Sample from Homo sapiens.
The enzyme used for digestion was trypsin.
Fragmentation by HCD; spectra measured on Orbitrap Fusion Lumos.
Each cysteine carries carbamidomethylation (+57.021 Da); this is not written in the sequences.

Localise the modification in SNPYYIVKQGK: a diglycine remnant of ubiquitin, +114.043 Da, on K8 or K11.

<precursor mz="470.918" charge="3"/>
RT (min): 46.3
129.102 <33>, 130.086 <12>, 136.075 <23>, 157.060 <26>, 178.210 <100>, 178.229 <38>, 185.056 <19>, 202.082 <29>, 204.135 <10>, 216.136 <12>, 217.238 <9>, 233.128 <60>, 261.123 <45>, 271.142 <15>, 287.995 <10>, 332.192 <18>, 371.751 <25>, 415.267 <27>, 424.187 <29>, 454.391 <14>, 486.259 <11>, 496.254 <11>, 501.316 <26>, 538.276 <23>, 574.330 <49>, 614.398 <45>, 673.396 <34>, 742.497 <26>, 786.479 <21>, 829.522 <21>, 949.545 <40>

Placement on K8 fits y2 at 204.135 and y3 at 332.192; placement on K11 does not. The peptide is SNPYYIVK(+114.04)QGK; the site is K8.

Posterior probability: 99%
Identified fragments:
204.135,y2
332.192,y3
574.330,y4
673.396,y5
786.479,y6
949.545,y7
202.082,b2
129.102,y1-H2O
130.086,y1-NH3
185.056,b2-NH3
271.142,a3
424.187,internal PYY
136.075,Y immonium